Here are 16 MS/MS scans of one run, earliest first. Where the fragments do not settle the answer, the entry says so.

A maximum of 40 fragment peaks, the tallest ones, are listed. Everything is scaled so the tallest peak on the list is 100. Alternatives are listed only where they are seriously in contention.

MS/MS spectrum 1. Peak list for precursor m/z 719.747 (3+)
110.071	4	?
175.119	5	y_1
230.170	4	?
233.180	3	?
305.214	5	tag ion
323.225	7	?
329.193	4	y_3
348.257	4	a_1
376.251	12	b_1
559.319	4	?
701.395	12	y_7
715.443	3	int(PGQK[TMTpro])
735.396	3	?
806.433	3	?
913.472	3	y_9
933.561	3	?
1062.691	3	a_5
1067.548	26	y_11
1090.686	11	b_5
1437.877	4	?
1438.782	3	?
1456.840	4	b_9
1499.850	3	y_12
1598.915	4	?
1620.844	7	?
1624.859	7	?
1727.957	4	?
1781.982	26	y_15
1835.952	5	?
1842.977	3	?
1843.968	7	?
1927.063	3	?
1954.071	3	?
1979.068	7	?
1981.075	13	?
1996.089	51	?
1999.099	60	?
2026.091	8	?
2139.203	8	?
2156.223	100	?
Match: [TMTpro]-APGQK[TMTpro]PGPDLTSAPGR
ID confidence: good

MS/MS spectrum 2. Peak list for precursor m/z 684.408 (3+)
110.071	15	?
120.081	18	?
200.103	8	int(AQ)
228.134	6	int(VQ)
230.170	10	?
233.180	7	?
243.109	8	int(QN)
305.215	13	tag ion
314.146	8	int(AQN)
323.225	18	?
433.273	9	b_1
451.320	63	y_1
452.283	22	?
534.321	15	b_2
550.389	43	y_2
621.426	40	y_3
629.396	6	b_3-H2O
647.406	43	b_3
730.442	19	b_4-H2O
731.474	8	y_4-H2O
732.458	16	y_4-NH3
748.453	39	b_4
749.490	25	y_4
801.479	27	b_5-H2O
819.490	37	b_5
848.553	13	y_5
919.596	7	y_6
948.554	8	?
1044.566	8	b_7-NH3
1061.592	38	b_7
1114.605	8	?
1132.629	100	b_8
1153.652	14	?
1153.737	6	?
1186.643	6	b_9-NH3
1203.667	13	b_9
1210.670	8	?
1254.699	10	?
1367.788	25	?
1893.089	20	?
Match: [TMTpro]-QTITAQNAAVQAVK[TMTpro]
ID confidence: firm

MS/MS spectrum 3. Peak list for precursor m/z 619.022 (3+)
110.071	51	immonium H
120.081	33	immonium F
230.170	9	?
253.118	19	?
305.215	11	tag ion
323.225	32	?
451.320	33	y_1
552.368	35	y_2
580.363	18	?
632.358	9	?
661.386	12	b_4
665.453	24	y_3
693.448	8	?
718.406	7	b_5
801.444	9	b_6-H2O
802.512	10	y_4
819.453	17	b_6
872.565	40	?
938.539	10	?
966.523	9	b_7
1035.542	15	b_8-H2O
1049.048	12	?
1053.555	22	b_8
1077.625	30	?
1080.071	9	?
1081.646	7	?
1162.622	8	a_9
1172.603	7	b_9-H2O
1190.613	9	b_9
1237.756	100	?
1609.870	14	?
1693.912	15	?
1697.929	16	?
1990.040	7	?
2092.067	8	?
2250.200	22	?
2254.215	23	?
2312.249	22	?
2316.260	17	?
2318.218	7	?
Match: [TMTpro]-GIADGTFSHLTK[TMTpro]
ID confidence: firm

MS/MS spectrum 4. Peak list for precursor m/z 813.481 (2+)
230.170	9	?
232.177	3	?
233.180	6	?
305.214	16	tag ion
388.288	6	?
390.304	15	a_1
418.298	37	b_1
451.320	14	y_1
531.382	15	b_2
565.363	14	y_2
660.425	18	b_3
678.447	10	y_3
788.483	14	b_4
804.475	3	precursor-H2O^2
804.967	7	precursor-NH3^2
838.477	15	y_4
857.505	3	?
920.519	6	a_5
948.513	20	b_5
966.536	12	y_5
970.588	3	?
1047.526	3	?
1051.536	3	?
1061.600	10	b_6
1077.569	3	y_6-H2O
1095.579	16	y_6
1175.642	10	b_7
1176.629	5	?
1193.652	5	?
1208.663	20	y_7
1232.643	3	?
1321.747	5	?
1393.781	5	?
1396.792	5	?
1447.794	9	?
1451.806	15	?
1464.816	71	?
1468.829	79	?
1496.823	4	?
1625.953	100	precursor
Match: [TMTpro]-IIEQC[Carbamidomethyl]LNK[TMTpro]
ID confidence: firm

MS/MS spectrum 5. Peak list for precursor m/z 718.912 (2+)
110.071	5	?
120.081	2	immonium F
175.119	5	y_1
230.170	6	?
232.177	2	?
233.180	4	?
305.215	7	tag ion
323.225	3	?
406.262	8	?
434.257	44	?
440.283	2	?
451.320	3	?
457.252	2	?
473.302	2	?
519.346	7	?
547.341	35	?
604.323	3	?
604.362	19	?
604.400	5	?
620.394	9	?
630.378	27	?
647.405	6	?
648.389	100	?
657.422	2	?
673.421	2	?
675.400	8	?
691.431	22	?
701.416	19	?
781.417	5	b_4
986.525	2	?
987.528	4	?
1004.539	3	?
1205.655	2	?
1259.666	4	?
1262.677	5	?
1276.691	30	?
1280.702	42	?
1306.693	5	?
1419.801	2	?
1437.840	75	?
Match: [TMTpro]-NSFQPISALR
ID confidence: tentative
Runners-up: [TMTpro]-TIEEQVTRR selected as M+1 [speculative]

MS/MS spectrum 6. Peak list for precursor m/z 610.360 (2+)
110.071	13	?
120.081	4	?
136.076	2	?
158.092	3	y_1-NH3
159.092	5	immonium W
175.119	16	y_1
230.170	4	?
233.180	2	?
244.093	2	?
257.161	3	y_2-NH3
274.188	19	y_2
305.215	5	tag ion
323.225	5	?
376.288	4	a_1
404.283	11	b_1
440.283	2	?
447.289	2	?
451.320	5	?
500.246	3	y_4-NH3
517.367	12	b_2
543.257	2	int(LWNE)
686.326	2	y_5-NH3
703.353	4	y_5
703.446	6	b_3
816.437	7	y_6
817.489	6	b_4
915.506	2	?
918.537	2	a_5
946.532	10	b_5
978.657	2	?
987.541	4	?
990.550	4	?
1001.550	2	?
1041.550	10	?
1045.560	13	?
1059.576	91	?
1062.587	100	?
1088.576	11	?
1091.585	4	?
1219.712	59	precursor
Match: [TMTpro]-VLWNEVR
ID confidence: firm

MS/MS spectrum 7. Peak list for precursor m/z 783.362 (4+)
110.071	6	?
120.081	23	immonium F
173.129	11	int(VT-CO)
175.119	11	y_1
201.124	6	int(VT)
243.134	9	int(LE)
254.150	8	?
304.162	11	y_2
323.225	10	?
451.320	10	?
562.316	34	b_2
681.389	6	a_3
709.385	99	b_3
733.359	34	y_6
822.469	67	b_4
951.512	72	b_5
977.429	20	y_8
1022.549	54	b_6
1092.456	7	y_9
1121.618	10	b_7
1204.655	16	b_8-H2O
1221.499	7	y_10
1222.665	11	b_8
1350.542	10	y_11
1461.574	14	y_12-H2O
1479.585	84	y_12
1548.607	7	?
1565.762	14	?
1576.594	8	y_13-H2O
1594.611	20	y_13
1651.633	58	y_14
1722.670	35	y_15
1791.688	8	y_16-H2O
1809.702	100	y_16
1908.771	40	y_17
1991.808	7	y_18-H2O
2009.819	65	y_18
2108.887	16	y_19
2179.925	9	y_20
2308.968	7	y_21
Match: [TMTpro]-EQFLEAVTVSAGDEEEDEDGSREER
ID confidence: firm

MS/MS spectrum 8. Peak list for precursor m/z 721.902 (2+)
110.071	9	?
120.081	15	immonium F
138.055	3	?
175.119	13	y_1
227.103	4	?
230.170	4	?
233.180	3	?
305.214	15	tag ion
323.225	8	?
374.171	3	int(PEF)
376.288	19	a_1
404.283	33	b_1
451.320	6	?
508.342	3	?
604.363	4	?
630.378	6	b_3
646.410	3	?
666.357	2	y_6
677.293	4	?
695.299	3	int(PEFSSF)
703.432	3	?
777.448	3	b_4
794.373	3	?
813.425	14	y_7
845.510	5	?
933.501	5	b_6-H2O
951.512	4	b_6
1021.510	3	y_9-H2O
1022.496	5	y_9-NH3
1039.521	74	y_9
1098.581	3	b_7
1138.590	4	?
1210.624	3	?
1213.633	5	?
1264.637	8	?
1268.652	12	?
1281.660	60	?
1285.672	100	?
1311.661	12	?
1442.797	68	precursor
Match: [TMTpro]-VPEFSSFVAR
ID confidence: firm

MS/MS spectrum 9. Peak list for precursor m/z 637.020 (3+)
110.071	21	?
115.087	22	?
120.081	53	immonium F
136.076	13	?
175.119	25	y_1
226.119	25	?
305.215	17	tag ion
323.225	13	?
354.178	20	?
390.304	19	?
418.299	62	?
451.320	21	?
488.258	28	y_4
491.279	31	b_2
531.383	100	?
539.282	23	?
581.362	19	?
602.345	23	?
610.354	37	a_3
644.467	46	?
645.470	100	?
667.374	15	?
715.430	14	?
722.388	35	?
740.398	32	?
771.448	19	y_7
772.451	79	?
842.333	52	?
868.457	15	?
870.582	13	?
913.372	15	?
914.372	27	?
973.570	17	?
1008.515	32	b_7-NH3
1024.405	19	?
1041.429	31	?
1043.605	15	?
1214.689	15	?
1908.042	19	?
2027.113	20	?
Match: [TMTpro]-EGFTQASLGLLANQR
ID confidence: good

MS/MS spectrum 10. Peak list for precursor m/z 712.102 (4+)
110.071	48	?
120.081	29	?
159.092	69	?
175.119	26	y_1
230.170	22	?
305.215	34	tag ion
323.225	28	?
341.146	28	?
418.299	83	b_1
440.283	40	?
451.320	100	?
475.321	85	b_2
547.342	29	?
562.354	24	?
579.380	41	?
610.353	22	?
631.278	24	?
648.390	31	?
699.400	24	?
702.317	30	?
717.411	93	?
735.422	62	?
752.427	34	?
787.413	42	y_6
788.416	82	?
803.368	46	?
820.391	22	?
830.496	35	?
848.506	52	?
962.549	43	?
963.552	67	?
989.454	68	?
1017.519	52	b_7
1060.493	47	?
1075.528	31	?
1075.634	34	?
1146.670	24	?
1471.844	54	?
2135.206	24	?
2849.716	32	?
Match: [TMTpro]-LGPQDSDPTEANLESAEPELC[Carbamidomethyl]IR
ID confidence: tentative

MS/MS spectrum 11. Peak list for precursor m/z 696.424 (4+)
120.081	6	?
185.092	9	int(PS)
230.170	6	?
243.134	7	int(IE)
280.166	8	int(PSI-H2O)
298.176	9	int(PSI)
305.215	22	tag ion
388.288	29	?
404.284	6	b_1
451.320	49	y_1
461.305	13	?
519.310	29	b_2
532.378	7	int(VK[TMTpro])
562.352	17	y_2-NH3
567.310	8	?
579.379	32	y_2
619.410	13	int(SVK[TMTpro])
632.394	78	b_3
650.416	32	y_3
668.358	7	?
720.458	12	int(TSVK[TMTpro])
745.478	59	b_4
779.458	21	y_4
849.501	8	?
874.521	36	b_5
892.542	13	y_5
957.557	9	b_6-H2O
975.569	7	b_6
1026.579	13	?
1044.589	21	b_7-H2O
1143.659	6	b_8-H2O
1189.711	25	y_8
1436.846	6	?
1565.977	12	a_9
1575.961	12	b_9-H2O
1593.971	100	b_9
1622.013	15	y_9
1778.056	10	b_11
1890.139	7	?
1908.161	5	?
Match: [TMTpro]-VDIIETSVK[TMTpro]PSILEAQK[TMTpro]
ID confidence: firm

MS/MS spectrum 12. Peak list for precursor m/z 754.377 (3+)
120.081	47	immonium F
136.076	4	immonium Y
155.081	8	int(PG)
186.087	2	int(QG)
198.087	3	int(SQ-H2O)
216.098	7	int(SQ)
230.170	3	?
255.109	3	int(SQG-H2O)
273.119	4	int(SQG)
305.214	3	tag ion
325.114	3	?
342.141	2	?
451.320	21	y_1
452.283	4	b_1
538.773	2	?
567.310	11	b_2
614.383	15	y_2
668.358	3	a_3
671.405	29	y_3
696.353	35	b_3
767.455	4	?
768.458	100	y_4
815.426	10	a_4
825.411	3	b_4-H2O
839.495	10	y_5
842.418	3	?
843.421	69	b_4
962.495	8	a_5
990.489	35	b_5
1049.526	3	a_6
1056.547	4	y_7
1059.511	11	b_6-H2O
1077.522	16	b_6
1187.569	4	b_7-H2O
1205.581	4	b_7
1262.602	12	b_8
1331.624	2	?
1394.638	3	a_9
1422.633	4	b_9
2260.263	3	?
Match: [TMTpro]-FDEFFSQGC[Carbamidomethyl]APGYK[TMTpro]
ID confidence: firm

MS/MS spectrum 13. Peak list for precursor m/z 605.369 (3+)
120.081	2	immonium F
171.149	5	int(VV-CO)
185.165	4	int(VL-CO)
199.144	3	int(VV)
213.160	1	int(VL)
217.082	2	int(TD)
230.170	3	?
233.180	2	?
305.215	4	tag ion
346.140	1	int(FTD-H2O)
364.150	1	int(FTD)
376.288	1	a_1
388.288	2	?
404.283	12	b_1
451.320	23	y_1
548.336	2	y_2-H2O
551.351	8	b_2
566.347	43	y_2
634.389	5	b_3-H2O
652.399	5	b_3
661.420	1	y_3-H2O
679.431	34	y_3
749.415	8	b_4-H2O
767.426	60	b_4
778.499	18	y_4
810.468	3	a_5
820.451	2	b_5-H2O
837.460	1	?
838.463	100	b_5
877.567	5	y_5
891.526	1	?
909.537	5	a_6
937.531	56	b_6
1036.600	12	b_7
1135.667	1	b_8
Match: [TMTpro]-VFTDAVVVLDK[TMTpro]
ID confidence: firm

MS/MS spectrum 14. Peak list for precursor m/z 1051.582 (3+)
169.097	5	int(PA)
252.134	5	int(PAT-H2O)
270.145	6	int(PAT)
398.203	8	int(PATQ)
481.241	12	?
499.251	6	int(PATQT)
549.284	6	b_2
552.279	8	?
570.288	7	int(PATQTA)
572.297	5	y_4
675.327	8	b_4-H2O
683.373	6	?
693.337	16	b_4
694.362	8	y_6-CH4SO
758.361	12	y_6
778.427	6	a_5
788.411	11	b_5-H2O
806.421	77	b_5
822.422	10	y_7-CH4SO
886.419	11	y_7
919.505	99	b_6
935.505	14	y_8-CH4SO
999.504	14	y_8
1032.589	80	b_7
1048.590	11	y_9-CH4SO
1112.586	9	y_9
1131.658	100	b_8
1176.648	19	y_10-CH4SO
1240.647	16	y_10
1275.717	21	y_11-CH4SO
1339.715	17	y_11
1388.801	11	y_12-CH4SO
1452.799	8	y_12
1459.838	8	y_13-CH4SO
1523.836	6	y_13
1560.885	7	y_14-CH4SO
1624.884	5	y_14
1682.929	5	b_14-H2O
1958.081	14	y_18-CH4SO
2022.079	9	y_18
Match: [TMTpro]-EDGSIIIVPATQTAIVQLLQGEHM[Oxidation]LR
ID confidence: firm

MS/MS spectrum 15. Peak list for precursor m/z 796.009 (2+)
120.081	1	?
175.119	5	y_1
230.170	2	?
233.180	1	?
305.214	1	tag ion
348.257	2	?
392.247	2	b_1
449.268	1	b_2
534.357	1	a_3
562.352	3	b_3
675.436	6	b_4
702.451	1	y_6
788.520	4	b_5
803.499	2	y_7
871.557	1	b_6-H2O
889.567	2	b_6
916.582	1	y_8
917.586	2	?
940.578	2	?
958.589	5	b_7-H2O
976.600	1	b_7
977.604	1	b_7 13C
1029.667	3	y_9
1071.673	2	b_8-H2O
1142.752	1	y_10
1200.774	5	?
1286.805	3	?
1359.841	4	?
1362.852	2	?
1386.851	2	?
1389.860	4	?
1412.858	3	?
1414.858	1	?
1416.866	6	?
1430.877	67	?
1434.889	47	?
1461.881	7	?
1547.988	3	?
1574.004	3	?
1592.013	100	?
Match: [TMTpro]-SGLLLTSILTLR
ID confidence: good

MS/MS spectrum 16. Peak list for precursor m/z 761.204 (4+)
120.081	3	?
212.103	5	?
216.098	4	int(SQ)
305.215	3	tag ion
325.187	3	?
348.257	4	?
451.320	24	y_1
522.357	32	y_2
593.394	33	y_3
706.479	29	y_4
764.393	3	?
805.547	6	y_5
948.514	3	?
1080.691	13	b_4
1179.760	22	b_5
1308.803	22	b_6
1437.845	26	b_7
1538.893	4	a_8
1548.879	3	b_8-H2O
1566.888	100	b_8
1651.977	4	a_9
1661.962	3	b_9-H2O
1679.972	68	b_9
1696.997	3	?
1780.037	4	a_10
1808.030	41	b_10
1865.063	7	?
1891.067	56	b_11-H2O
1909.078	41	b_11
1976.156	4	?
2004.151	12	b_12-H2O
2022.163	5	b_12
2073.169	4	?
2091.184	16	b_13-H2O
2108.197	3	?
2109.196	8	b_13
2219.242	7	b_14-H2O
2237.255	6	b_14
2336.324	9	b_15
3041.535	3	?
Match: [TMTpro]-ELTK[TMTpro]VEEEIQTLSQVLAAK[TMTpro]
ID confidence: firm

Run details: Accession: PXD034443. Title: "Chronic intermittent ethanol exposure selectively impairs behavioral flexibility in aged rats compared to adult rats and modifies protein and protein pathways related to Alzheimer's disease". Species: Rattus norvegicus. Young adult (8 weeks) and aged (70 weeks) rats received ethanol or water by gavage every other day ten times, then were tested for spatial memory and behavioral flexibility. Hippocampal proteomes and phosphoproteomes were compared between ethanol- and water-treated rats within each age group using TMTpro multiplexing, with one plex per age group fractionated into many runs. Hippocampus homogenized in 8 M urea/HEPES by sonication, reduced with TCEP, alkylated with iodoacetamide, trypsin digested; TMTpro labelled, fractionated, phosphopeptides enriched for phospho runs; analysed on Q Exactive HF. Proteolysis was carried out with trypsin. Run on Q Exactive HF.